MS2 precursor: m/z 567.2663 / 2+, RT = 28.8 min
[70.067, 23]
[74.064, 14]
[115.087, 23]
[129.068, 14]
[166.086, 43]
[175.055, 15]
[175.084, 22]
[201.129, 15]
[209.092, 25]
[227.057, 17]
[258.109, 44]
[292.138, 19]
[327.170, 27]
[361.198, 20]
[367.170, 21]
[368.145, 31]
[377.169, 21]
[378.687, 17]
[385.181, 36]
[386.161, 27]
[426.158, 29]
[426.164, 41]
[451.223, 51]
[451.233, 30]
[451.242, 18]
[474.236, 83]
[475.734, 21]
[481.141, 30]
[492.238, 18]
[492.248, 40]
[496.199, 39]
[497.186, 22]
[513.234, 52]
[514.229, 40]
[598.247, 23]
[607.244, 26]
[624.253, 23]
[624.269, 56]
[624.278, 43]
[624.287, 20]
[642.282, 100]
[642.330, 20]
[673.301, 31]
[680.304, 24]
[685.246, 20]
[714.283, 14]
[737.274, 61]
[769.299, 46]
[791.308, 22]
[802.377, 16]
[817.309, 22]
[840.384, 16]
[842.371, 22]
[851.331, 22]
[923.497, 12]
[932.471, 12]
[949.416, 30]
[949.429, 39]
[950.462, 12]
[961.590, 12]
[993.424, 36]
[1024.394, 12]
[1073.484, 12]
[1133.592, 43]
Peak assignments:
mz,ion
166.086,y1
492.248,y4
258.109,b2
386.161,b3
514.229,b5
642.282,b6
474.236,y4-H2O
426.164,b4-NH3
624.278,b6-H2O
385.181,int QGAQ
70.067,imm(P)
Best candidate: QEQGAQPQTF
Assignment confidence: firm, 99%
Close rivals: -
PTMs: none | Elemental formula: C48H72N14O18 | Monoisotopic mass: 1132.5149 Da | Intensity explained: 28% | Backbone bonds with an ion: 5 of 9 | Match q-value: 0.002 | Protein's organism: Homo sapiens

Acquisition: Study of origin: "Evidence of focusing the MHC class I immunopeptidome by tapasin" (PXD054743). Organism: Homo sapiens. The sample: strain: LCL 721.220; material: B-lymphoblast cell line; genotype: HLA-B*44:05 with tapasin; extract: MHC class I immunoaffinity purified peptides, acid eluted; fraction: 6. Was there a digestion step? No, the peptides were measured without protease treatment. Instrument = TripleTOF 5600.